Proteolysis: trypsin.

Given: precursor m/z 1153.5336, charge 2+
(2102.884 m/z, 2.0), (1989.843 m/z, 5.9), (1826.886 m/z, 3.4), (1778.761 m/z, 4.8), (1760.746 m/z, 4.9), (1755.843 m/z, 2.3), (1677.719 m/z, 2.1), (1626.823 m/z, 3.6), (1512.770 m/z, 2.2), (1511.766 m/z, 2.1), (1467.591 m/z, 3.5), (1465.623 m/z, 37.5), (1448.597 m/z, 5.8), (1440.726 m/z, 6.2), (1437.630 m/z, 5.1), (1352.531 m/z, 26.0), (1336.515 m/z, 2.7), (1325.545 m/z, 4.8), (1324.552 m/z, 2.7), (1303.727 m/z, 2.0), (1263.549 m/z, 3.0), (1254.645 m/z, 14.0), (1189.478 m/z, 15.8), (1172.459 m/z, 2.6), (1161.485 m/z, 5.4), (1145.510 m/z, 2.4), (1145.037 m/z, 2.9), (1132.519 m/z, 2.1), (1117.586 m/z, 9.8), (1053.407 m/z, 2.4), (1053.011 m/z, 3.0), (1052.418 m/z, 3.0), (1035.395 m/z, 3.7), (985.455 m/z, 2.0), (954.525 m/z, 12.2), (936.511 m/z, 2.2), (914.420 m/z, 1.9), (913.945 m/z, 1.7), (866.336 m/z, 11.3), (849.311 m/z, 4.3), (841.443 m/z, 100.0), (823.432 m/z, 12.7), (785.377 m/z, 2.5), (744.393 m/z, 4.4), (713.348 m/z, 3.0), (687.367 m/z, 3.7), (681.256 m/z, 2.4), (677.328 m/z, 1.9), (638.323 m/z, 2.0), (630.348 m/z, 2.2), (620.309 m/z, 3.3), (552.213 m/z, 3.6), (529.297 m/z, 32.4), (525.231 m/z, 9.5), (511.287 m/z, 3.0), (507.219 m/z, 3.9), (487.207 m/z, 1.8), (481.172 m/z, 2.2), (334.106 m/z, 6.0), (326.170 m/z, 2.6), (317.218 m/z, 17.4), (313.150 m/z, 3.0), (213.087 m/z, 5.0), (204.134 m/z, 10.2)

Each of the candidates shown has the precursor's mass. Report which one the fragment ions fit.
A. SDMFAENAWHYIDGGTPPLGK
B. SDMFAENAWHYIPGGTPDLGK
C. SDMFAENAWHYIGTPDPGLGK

B (SDMFAENAWHYIPGGTPDLGK). Looking at matched b and y ions, we get 18 for A, 22 for B and 18 for C.

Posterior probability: 0.99
Assigned peaks: 841.443 -> y(9), 1465.623 -> b(12), 529.297 -> y(5), 1352.531 -> b(11), 317.218 -> y(3), 1189.478 -> b(10), 1254.645 -> y(12), 823.432 -> y(9)-H2O, 954.525 -> y(10), 866.336 -> b(8), 204.134 -> y(2), 1117.586 -> y(11), 525.231 -> int(PGGTPD), 1440.726 -> y(13), 334.106 -> b(3), 1989.843 -> b(18), 1448.597 -> b(12)-NH3, 1161.485 -> a(10), 1437.630 -> a(12), 213.087 -> int(PD), 1760.746 -> b(16)-NH3, 744.393 -> y(8), 849.311 -> b(8)-NH3, 1035.395 -> b(9)-NH3, 687.367 -> y(7), 552.213 -> b(5), 511.287 -> y(5)-H2O, 313.150 -> int(PGGT), 1052.418 -> b(9), 326.170 -> int(PDL), 1172.459 -> b(10)-NH3, 681.256 -> b(6), 1512.770 -> y(14) M+1, 936.511 -> y(10)-H2O, 630.348 -> y(6), 481.172 -> b(4), 1511.766 -> y(14), 487.207 -> int(WHY)